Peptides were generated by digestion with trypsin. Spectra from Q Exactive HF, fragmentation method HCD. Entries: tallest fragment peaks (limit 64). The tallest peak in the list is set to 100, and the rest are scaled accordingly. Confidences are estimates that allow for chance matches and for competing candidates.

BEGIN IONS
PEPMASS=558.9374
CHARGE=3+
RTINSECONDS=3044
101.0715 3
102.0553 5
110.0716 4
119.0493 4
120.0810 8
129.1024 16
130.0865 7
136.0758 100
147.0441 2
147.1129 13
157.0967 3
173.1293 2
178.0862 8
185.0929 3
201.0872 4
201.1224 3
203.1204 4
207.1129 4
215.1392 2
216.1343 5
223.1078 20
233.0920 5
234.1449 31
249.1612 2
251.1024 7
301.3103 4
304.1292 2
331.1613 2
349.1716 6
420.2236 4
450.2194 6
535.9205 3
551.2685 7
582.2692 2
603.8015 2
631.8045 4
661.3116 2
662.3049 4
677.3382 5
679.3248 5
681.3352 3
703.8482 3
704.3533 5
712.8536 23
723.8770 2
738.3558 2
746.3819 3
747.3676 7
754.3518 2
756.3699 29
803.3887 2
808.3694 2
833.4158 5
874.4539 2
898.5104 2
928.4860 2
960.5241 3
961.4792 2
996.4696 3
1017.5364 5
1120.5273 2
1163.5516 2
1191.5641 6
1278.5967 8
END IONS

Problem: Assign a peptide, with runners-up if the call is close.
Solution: {"YSAFRELEQTTDSK": "confident, 99%"}

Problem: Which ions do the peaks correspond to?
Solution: 147.1129 -> y1, 234.1449 -> y2, 349.1716 -> y3, 450.2194 -> y4, 551.2685 -> y5, 679.3248 -> y6, 808.3694 -> y7, 603.8015 -> y10++, 677.3382 -> y11++, 712.8536 -> y12++, 756.3699 -> y13++, 251.1024 -> b2, 754.3518 -> b6, 996.4696 -> b8, 129.1024 -> y1-H2O, 130.0865 -> y1-NH3, 216.1343 -> y2-H2O, 331.1613 -> y3-H2O, 661.3116 -> y6-H2O, 662.3049 -> y6-NH3, 703.8482 -> y12-H2O++, 747.3676 -> y13-H2O++, 233.0920 -> b2-H2O, 304.1292 -> b3-H2O, 223.1078 -> a2, 101.0715 -> Q immonium, 102.0553 -> E immonium, 120.0810 -> F immonium, 136.0758 -> Y immonium

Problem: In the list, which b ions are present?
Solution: b2, b6 and b8.